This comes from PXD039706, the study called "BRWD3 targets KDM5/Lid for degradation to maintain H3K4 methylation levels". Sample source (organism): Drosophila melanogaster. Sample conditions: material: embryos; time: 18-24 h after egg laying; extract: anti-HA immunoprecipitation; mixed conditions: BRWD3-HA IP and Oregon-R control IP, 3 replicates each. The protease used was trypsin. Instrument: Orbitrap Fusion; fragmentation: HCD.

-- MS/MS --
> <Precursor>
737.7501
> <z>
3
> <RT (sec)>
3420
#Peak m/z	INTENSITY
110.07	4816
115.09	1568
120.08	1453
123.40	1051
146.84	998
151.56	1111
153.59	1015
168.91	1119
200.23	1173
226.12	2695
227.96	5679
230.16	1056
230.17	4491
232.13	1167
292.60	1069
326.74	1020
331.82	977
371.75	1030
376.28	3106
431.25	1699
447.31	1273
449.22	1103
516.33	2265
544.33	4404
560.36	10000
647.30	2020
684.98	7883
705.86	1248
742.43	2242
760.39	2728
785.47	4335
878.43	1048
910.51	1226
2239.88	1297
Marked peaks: y1 = 376.28 | y3 = 560.36 | y5 = 785.47 | b2 = 431.25 | b3 = 544.33 | b5 = 742.43 | b7 = 910.51 | a3 = 516.33 | cleaved tag = 230.17
Call: (tmt)-SNIPTPATSGTGIPQPSK(tmt) - probable, 90%
Molecular formula: C91[13C]8H165N23[15N]2O31 | Monoisotopic mass: 2210.2312 Da | Intensity explained: 42% | Cleavages seen: 7 of 17 | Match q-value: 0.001 | Measured neutral mass: 2210.228 Da